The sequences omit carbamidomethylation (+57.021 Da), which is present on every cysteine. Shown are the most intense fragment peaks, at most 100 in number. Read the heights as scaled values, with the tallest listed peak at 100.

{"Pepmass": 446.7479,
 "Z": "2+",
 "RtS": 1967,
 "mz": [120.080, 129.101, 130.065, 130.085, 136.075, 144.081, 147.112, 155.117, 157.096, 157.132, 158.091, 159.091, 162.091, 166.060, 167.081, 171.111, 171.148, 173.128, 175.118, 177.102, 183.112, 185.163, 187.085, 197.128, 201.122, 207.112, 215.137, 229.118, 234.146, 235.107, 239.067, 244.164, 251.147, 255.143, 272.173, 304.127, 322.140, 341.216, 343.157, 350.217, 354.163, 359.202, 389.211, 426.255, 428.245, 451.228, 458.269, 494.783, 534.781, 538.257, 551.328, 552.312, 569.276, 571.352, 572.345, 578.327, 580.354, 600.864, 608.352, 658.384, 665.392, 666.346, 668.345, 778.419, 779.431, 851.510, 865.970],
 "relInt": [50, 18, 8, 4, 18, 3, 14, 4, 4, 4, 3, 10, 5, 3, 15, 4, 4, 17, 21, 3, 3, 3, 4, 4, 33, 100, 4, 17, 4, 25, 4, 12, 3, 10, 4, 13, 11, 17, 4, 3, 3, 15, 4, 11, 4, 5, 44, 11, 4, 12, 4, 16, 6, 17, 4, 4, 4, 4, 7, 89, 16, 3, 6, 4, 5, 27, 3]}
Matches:
1) SFSIVSPR: 99%
Modified residues: none | Calculated monoisotopic mass: 891.4814 Da | Precursor mass error: -0.2 ppm | Backbone bonds with an ion: 6 of 7 | Protein's organism: Caenorhabditis elegans
Annotated peaks:
m/z 175.118: y_1+ +R
m/z 272.173: y_2+ +P
m/z 359.202: y_3+ +S
m/z 458.269: y_4+ +V
m/z 571.352: y_5+ +I
m/z 658.384: y_6+ +S
m/z 235.107: b_2+ +SF
m/z 322.140: b_3+ +S
m/z 158.091: y_1-NH3+
m/z 255.143: y_2-NH3+
m/z 304.127: b_3-H2O+
m/z 207.112: a_2+
m/z 173.128: int. SI-CO
m/z 183.112: int. SI-H2O
m/z 201.122: int. SI
m/z 120.080: imm F

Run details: Sample organism: Caenorhabditis elegans. Sample conditions: material: embryos; treatment: heat stress (26 °C); extract: GFP-Trap immunoprecipitation. Protease: trypsin. Data were collected with HCD fragmentation on Orbitrap Exploris 480.